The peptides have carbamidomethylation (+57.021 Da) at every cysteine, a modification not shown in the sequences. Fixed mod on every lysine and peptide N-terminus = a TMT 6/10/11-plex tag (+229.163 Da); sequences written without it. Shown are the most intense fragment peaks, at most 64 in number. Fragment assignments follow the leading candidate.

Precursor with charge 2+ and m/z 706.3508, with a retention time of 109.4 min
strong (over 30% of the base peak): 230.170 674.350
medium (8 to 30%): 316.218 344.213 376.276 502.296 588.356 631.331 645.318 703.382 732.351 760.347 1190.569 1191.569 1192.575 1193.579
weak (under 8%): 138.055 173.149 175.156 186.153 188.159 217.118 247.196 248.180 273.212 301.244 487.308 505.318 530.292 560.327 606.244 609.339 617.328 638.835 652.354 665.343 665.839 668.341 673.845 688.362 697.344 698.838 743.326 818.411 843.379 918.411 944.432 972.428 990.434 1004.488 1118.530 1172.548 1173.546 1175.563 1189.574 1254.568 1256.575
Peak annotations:
mz,ion
674.350,precursor-CH4SO(2+)
230.170,tag ion
760.347,b4
588.356,y3-CH4SO
344.213,b1
645.318,b3
376.276,y1
703.382,y4-CH4SO
316.218,a1
502.296,a2
732.351,a4
1004.488,y6-CH4SO
818.411,y5-CH4SO
505.318,y2
530.292,b2
972.428,b6-CH4SO
843.379,b5-CH4SO
487.308,y2-H2O
617.328,a3
697.344,precursor-H2O(2+)
652.354,y3
743.326,b4-NH3
Plausible peptides:
#1 NWDDM[Oxidation]EK 99%
Mods: oxidation on M5
Precursor error: +1.1 ppm
Intensity explained: 66%
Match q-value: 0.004
Peptide ends: one end was not made by the enzyme
Order not shown by the fragments: none

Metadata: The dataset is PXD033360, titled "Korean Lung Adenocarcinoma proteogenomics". The sample was prepared from Homo sapiens. Sample conditions: material: lung tissue; clinical group: never-smoker lung adenocarcinoma without EGFR or ALK alteration; extract: tryptic peptides, high-pH reversed-phase fraction, global proteome; fraction: 1. Digestion enzyme: trypsin. Instrument used: Q Exactive. Fragmentation used: HCD.